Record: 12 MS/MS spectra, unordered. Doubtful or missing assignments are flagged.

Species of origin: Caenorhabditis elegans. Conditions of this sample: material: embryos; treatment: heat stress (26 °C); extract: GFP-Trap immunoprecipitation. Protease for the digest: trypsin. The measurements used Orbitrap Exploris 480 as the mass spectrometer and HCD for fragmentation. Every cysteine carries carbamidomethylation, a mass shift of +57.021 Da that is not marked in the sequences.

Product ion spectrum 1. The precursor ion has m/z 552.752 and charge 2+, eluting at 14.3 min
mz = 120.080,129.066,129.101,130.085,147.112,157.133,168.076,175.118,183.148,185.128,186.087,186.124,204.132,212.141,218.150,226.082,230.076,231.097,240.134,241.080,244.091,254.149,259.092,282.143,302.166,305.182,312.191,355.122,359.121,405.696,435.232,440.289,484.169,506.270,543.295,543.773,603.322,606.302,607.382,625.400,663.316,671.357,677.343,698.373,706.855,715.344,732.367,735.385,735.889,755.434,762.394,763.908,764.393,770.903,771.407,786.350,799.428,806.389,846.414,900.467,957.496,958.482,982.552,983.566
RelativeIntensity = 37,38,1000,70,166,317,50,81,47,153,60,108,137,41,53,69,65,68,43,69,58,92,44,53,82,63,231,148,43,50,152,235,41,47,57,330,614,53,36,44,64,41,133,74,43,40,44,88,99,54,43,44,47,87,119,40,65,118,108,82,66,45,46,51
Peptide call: EENEPAPYR
Posterior probability: 98%
Backbone bonds with an ion: 6 of 8 | Protein match: F-box C protein (fbxc-51, Q9N4X2) | Protein positions: 233-241
Fragment ions:
y1: 175.118
a2: 231.097
b2-H2O: 241.080
b2: 259.092
y5++: 302.166
b3-H2O: 355.122
y3: 435.232
b4-H2O: 484.169
y4: 506.270
y5: 603.322
y6-NH3: 715.344
y6: 732.367
y7: 846.414

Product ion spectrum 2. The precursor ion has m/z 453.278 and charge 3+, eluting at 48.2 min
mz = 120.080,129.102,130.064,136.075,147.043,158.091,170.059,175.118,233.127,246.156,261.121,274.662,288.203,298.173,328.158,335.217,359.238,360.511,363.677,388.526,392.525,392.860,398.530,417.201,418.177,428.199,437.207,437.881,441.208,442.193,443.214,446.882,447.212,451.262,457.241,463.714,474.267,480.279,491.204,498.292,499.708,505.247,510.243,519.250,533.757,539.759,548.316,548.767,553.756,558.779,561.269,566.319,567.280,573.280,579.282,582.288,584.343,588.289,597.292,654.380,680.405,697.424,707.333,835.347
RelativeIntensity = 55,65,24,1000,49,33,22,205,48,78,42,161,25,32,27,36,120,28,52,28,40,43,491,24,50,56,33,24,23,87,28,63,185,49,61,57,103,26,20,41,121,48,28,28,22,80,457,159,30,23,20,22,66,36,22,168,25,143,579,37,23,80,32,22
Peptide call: AKPLSSLIPYIR
Posterior probability: 90%
Backbone bonds with an ion: 6 of 11 | Protein match: Serine/threonine-protein kinase max-2 (max-2, G5EGQ3) | Protein positions: 630-641
Fragment ions:
imm(Y): 136.075
y1-NH3: 158.091
y1: 175.118
y4++: 274.662
y2: 288.203
int(PLS): 298.173
y3: 451.262
b5-NH3: 480.279
int(PLSSL): 498.292
y4: 548.316
b6-H2O: 566.319
b6: 584.343
b7-NH3: 680.405
b7: 697.424

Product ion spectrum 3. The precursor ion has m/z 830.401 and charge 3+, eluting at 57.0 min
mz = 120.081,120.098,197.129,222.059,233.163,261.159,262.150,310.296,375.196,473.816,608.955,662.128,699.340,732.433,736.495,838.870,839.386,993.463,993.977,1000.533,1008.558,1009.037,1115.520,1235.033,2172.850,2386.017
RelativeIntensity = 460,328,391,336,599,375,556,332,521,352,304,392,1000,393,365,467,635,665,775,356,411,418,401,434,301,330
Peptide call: IFNEPVIFFGCDITHPPAGDSR
Posterior probability: 90%
Backbone bonds with an ion: 6 of 21 | Protein match: Protein argonaute-1 (alg-1, G5EES3) | Protein positions: 750-771
Fragment ions:
imm(F): 120.081
a2: 233.163
b2: 261.159
y2: 262.150
b3: 375.196
y7: 699.340
y15++: 838.870
y18++: 993.463

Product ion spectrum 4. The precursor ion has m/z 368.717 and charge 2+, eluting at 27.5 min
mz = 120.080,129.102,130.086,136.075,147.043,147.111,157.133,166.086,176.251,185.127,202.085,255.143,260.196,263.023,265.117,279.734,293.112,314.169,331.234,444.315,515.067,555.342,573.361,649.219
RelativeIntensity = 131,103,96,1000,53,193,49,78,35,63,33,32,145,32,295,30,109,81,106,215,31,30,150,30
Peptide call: not identified

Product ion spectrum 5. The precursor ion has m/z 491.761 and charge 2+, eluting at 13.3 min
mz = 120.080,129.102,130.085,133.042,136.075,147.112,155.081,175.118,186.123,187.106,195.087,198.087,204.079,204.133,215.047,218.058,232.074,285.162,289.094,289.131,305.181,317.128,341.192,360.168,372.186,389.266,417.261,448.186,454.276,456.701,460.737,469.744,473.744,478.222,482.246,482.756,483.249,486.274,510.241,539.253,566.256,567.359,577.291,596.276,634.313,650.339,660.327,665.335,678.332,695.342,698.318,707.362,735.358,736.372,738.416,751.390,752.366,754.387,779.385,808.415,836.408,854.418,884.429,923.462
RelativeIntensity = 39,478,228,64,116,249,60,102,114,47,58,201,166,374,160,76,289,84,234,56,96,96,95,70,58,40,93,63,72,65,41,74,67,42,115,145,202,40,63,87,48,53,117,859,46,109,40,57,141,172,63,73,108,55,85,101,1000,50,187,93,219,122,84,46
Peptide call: KRFDMTGK
Posterior probability: 80%
Fragment ions:
imm(F): 120.080
y1-H2O: 129.102
y1-NH3: 130.085
y1: 147.112
y2-H2O: 186.123
y2-NH3: 187.106
y2: 204.133
y3: 305.181
prec-H2O++: 482.756
prec-NH3++: 483.249
a5: 650.339
b5-H2O: 660.327
b5: 678.332
y6: 698.318
a6: 751.390
b6: 779.385
a7: 808.415
b7: 836.408
y7: 854.418

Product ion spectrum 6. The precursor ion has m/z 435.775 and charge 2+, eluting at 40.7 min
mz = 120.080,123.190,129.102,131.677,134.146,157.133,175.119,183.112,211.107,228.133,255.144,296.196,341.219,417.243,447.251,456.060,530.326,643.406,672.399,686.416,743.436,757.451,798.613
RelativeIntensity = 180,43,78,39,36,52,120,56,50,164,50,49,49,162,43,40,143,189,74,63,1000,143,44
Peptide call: LNLILER
Posterior probability: 90%
Backbone bonds with an ion: 5 of 6 | Protein match: F-box C protein (fbxc-52, O61206) | Protein positions: 279-285
Fragment ions:
y1: 175.119
b2-NH3: 211.107
b2: 228.133
b3: 341.219
y3: 417.243
y4: 530.326
y5: 643.406
y6: 757.451

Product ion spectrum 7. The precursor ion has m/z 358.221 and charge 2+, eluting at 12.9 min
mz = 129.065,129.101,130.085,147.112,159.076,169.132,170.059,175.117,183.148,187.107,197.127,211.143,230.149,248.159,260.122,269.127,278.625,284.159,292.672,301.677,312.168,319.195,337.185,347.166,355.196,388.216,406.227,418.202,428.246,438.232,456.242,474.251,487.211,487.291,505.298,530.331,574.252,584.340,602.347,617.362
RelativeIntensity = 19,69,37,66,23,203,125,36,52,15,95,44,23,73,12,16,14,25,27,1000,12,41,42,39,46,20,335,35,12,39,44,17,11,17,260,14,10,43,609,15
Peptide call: IPVSATK
Posterior probability: 98%
Backbone bonds with an ion: 6 of 6 | Protein match: Cell division cycle protein 73 (cdc-73, Q9N5U5) | Protein positions: 479-485
Fragment ions:
y1-H2O: 129.101
y1-NH3: 130.085
y1: 147.112
int(SA): 159.076
int(PV-CO): 169.132
a2: 183.148
int(VS): 187.107
int(PV): 197.127
b2: 211.143
y2-H2O: 230.149
y2: 248.159
int(SAT): 260.122
int(PVS): 284.159
y6-H2O++: 292.672
y6++: 301.677
y3: 319.195
int(PVSA): 355.196
y4-H2O: 388.216
y4: 406.227
int(PVSAT): 456.242
y5: 505.298
y6-H2O: 584.340
y6: 602.347

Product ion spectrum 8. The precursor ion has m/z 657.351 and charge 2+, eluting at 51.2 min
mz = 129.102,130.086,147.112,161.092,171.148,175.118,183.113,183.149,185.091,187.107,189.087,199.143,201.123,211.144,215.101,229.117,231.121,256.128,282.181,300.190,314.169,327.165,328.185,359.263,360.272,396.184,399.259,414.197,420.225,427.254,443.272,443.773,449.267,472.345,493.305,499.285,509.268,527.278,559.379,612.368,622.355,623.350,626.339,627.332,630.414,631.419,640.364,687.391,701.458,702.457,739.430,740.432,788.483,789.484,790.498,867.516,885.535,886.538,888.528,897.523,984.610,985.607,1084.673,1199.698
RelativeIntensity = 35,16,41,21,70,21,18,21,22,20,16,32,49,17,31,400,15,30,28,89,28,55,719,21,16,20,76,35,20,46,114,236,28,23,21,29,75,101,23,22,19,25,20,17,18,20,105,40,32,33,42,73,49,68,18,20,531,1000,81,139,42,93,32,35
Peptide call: unidentified

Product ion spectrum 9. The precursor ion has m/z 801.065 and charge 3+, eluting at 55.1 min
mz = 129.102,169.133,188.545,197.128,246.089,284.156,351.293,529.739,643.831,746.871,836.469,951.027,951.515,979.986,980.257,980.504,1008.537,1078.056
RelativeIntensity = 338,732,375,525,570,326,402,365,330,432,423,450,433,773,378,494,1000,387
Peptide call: none found

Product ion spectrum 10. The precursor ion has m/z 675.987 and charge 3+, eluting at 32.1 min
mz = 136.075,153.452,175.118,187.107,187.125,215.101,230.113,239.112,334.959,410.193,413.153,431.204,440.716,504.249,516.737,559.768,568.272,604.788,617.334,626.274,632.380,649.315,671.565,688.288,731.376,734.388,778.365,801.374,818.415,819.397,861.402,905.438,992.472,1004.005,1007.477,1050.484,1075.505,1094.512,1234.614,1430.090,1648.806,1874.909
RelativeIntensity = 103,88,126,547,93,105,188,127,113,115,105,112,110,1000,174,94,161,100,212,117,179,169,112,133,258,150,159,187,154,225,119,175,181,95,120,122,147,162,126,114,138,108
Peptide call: TPFDGSTISSGASSNIGGSQR
Posterior probability: 90%
Backbone bonds with an ion: 8 of 20 | Protein match: DH domain-containing protein (rhgf-3, A0A0K3AQN0) | Protein positions: 525-545
Fragment ions:
y1: 175.118
y5: 504.249
y6: 617.334
b7-H2O: 688.288
y7: 731.376
b8-H2O: 801.374
y8: 818.415
b8: 819.397
y9: 905.438
b11: 1050.484

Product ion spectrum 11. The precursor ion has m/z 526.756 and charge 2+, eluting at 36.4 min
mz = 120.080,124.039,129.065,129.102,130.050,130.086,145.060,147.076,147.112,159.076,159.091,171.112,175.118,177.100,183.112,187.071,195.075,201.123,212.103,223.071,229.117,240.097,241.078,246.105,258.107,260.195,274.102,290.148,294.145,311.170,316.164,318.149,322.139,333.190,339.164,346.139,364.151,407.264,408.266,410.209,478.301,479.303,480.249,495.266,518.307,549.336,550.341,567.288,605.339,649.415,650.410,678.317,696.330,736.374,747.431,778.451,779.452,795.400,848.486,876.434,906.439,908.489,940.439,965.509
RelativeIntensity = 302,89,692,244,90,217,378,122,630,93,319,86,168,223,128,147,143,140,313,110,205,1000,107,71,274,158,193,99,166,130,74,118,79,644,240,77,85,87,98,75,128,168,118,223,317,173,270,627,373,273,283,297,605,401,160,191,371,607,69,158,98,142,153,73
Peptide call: EQVESFWK
Posterior probability: 90%
Backbone bonds with an ion: 5 of 7 | Protein match: PX domain-containing protein (snx-6, D9PTP5) | Protein positions: 253-260
Fragment ions:
imm(F): 120.080
y1-H2O: 129.102
y1-NH3: 130.086
y1: 147.112
imm(W): 159.091
int(VE-CO): 201.123
int(VE): 229.117
b2-H2O: 240.097
b2-NH3: 241.078
b2: 258.107
y2-NH3: 316.164
y2: 333.190
b3-H2O: 339.164
int(ESF-H2O): 346.139
int(ESF): 364.151
y4: 567.288
y5-H2O: 678.317
y5: 696.330
y6: 795.400

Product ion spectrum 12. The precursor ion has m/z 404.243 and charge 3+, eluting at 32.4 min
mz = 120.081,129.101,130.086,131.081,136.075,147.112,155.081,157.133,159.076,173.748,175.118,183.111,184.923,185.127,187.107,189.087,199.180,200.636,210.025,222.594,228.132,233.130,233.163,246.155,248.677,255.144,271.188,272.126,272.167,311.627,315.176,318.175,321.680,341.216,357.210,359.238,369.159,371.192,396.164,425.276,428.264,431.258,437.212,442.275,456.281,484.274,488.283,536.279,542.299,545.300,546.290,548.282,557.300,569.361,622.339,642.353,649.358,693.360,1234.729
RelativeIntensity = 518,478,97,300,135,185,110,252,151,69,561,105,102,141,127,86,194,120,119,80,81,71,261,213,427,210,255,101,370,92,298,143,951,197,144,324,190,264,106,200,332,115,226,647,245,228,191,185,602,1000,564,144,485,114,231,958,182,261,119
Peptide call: not identified